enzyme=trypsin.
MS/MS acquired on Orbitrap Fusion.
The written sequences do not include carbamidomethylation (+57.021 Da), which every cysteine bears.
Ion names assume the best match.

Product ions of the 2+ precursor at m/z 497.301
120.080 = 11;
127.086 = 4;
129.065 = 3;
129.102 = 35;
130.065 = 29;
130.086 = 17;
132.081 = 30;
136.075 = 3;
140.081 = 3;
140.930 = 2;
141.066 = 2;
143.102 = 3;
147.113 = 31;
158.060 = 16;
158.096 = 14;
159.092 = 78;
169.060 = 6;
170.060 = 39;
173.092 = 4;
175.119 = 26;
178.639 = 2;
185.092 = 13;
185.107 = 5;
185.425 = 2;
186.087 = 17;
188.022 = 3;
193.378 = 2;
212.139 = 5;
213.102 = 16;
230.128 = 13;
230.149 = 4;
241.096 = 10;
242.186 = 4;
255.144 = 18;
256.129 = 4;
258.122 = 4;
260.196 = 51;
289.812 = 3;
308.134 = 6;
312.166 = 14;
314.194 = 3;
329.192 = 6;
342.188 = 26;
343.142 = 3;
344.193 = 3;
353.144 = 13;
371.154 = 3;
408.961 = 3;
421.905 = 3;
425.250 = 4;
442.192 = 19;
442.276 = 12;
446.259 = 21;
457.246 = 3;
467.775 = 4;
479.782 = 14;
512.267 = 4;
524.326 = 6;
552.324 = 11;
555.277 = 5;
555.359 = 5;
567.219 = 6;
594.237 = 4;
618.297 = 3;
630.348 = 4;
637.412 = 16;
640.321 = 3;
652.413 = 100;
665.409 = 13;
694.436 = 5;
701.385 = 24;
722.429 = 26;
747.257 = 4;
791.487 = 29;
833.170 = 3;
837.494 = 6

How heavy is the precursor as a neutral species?
First m/z − 1.00728, then × 2: 992.587 Da.

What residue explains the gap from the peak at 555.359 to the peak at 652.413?
Between the peaks lies a gap of 97.054, matching proline (P), for which the residue mass is 97.053.

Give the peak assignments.
175.119 -> y(1) | 329.192 -> y(3) | 442.276 -> y(4) | 555.359 -> y(5) | 652.413 -> y(6) | 186.087 -> b(2) | 342.188 -> b(3) | 552.324 -> b(5) | 665.409 -> b(6) | 722.429 -> b(7) | 255.144 -> y(2)-NH3 | 312.166 -> y(3)-NH3 | 425.250 -> y(4)-NH3 | 791.487 -> y(7)-NH3 | 169.060 -> b(2)-NH3 | 314.194 -> a(3) | 524.326 -> a(5) | 637.412 -> a(6) | 694.436 -> a(7)

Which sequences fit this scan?
GQRPLLGPR
Estimated probability: 0.99

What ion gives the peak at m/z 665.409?
m/z 665.409, ion b(6), the first 6 residues (GQRPLL), charge 1+.

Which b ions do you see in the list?
b2, b3, b5, b6 and b7.

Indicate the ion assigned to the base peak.
You are looking at y(6) at m/z 652.413, which corresponds to the last 6 residues (PLLGPR), charge 1+.

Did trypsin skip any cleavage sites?
No.